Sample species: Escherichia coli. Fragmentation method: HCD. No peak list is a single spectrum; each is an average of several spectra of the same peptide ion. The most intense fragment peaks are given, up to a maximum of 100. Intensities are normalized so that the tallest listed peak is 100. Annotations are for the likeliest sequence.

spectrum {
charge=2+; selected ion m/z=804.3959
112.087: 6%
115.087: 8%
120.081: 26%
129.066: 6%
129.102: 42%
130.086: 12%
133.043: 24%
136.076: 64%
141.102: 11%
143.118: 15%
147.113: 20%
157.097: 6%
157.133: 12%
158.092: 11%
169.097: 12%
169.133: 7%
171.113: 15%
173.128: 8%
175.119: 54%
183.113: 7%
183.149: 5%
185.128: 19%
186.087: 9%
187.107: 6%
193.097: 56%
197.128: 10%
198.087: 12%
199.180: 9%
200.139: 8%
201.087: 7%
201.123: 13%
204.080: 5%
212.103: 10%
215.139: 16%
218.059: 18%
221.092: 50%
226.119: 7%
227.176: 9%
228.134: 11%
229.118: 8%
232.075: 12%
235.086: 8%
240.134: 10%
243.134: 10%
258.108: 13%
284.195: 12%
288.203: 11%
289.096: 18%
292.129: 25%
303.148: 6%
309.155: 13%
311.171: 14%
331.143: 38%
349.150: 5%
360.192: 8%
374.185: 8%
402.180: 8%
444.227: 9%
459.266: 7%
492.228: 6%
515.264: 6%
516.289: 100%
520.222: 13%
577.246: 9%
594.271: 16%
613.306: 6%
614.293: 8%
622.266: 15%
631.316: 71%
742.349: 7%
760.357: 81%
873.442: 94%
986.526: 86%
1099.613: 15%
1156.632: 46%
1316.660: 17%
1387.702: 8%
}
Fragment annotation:
175.119: y1
288.203: y2
459.266: y4
516.289: y5
631.316: y6
760.357: y7
873.442: y8
986.526: y9
1099.613: y10
1156.632: y11
1316.660: y12
1387.702: y13
221.092: b2
292.129: b3
622.266: b6
158.092: y1-NH3
614.293: y6-NH3
742.349: y7-H2O
193.097: a2
594.271: a6
143.118: int GL-CO
171.113: int GL
199.180: int LL-CO
200.139: int NL-CO
204.080: int AC[Carbamidomethyl]-CO
215.139: int LE-CO
218.059: int C[Carbamidomethyl]G
227.176: int LL
228.134: int NL
232.075: int AC[Carbamidomethyl]
243.134: int LE
284.195: int GLL
289.096: int AC[Carbamidomethyl]G
331.143: int C[Carbamidomethyl]GL
402.180: int AC[Carbamidomethyl]GL
444.227: int C[Carbamidomethyl]GLL
112.087: Imm-R-NH3
133.043: Imm-C(cam)
136.076: Imm-Y
Sequence: GYAC[Carbamidomethyl]GLLLEN[Deamidated]GGNLR
Confidence: 0.99
Modifications: carbamidomethylation on C4 and deamidation on N10
Calculated monoisotopic mass: 1606.7773 Da
Intensity explained: 73%
Cleavages seen: 12 of 14